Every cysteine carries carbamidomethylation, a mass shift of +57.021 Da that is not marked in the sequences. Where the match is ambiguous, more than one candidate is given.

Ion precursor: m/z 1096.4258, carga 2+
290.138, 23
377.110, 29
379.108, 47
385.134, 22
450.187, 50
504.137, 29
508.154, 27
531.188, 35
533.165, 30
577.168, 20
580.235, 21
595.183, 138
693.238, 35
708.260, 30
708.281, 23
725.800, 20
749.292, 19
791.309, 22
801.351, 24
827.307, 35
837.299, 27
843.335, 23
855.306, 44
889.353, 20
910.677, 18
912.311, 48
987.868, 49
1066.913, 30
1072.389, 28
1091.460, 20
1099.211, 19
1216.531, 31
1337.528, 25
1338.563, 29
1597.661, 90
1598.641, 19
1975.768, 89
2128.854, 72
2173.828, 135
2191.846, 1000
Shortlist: {"M(+15.99)ACESPYGPIM(+15.99)SQEECDR": "90%"}
Theoretical neutral mass: 2190.8326 Da | Error: +2.0 ppm | Explained intensity: 64% | Cleavages seen: 6 of 17 | Protein match: Carboxypeptidase Y (cpy1, O13849) | Location: 774-791 | Species: Schizosaccharomyces pombe | Order taken from the database: M1-C3, P6-Y7, P9-Q13, E14-R18
Fragment matches:
- 708.26: y5
- 1337.53: y11
- 1597.66: y13
- 379.11: b3
- 508.15: b4
- 595.18: b5
- 855.31: b7
- 912.31: b8
- 1216.53: y10-CH4SO
- 531.19: b5-CH4SO
- 577.17: b5-H2O
- 837.30: b7-H2O
- 827.31: a7
- 2191.85: p

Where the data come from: The sample is from Schizosaccharomyces pombe 927. Experimental condition: material: mitochondria; extract: anti-cMyc immunoprecipitate. Proteins were proteolysed with trypsin. What were the spectra measured on? timsTOF Pro.